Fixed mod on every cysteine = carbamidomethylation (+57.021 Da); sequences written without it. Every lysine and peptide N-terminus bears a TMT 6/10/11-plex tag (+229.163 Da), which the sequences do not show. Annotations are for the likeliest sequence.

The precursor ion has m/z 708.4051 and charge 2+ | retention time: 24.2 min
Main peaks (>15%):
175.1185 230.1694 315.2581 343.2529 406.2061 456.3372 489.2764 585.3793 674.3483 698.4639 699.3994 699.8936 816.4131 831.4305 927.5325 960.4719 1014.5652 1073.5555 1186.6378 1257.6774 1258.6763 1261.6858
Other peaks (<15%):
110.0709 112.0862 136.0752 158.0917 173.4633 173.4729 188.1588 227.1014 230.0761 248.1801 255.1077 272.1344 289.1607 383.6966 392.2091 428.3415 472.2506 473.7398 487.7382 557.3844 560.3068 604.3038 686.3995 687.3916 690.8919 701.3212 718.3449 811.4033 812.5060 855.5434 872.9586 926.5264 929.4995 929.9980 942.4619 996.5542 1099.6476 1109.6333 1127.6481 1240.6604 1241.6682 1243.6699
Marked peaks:
| m/z | ion |
|---|---|
| 175.1185 | y1 +R |
| 289.1607 | y2 +N |
| 489.2764 | y4 +SI |
| 604.3038 | y5 +D |
| 718.3449 | y6 +N |
| 831.4305 | y7 +I |
| 960.4719 | y8 +E |
| 1073.5555 | y9 +L |
| 343.2529 | b1 +L |
| 456.3372 | b2 +L |
| 585.3793 | b3 +E |
| 698.4639 | b4 +I |
| 812.5060 | b5 +N |
| 927.5325 | b6 +D |
| 1014.5652 | b7 +S |
| 1127.6481 | b8 +I |
| 158.0917 | y1-NH3 |
| 272.1344 | y2-NH3 |
| 472.2506 | y4-NH3 |
| 701.3212 | y6-NH3 |
| 942.4619 | y8-H2O |
| 996.5542 | b7-H2O |
| 1109.6333 | b8-H2O |
| 315.2581 | a1 |
| 428.3415 | a2 |
| 557.3844 | a3 |
| 1099.6476 | a8 |
| 699.3994 | p-H2O^2 |
| 699.8936 | p-NH3^2 |
| 230.0761 | int. ND |
| 112.0862 | imm R-NH3 |
| 230.1694 | tag ion |
Peptide call: LLEINDSINR, 99%
Chemical formula: C58[13C]4H107N16[15N]O20 | Theoretical neutral mass: 1414.7983 Da | Cleavages seen: 9 of 9 | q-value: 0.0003 | From protein: Putative ADP-ribosylation factor-binding protein (CTHT_0017470, G0S2J7) | Location: 303-312 | Organism: Chaetomium thermophilum | Stretches of unproven order: none

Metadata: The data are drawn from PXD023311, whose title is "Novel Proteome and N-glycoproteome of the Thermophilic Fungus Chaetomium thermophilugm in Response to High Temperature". Sample species: Thermochaetoides thermophila. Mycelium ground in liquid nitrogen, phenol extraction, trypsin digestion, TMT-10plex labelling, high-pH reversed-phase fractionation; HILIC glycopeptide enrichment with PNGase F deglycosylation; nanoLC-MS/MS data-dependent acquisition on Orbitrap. Sample conditions: strain: CGMCC 3.17990; material: mycelium; medium: CCM medium; time: 3 days growth; temperature: 30, 50 and 55 °C mixed in one TMT set; fraction: 1. The digest was prepared with trypsin. Setup: Q Exactive Plus, HCD.